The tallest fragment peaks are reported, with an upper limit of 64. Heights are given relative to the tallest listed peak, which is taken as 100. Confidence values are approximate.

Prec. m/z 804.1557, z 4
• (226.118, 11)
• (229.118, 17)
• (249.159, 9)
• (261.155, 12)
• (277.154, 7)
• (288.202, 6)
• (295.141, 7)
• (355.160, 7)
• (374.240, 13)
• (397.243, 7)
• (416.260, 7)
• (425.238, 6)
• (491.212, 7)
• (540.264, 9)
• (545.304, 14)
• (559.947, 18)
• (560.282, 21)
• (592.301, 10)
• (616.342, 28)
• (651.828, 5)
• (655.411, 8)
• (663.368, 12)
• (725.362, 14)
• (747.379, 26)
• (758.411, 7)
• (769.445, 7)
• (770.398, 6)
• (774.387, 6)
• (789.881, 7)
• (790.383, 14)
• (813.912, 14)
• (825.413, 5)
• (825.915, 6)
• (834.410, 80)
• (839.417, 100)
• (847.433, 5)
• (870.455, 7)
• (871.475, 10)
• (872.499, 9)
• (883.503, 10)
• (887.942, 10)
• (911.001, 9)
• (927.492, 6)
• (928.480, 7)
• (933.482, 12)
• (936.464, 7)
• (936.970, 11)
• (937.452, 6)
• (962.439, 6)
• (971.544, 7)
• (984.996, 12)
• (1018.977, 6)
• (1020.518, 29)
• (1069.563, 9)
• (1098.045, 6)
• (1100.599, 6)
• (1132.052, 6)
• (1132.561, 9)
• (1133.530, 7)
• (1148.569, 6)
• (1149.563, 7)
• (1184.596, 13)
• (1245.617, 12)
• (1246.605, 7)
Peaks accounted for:
226.12 → internal-PQ
229.12 → b_2+
288.20 → y_2+
416.26 → y_3+
491.21 → b_4+
545.30 → y_4+
559.95 → b_14+++
560.28 → b_14+++ isotope
592.30 → b_15+++
616.34 → y_5+
747.38 → y_6+
789.88 → b_13++
834.41 → y_7+
839.42 → b_14++
887.94 → b_15++
933.48 → y_8+
936.46 → b_16++
936.97 → b_16++ isotope
985.00 → b_17++
1020.52 → y_9+
1132.05 → b_20-H2O++
1132.56 → b_20-NH3++
1148.57 → y_10+
1149.56 → y_10+ isotope
1245.62 → y_11+
Candidates, best first:
1. DLFDMKPFEDALRVPPPPQSVSMAEQLR (very strong, 99%)
Mods: none
Intensity explained: 60%
Bonds covered: 16 of 27
Source protein: SHC-transforming protein 1 (SHC1, P29353)
Location: 457-484
Species: Homo sapiens
Observed mass: 3212.594 Da

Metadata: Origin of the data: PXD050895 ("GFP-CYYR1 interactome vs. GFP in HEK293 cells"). Sampled organism(s): Homo sapiens. Sample details: strain: HEK293; material: cell lysate; extract: GFP-Trap affinity pull-down. enzyme=trypsin. Instrument and fragmentation method: Q Exactive HF-X, HCD.